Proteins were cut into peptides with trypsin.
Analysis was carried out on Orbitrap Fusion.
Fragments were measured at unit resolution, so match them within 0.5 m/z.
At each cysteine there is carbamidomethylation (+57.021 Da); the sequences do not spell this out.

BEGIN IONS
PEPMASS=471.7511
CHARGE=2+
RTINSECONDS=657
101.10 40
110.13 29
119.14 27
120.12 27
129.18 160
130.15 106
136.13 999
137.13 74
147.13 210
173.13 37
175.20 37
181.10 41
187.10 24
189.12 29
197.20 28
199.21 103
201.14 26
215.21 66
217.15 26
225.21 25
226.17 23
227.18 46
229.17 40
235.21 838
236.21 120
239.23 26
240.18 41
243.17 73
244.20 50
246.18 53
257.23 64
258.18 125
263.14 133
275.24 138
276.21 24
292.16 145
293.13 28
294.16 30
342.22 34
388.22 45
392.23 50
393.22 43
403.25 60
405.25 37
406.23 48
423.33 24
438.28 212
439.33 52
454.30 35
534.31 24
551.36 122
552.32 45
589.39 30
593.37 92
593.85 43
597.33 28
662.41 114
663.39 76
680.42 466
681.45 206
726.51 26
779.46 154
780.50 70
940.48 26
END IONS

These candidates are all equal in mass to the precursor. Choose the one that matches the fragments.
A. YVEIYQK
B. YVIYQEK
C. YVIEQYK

The peptide is YVEIYQK (A). Matched ions (b and y): 8 for A, 5 for B and 5 for C.

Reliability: 99%
Identified fragments:
235.21: a2
680.42: y5
438.28: y3
147.13: y1
681.45: y5 iso1
129.18: y1-H2O
779.46: y6
275.24: y2
263.14: b2
258.18: y2-NH3
551.36: y4
662.41: y5-H2O
780.50: y6 iso1
257.23: y2-H2O
439.33: y3 iso1
392.23: b3
552.32: y4 iso1
534.31: y4-NH3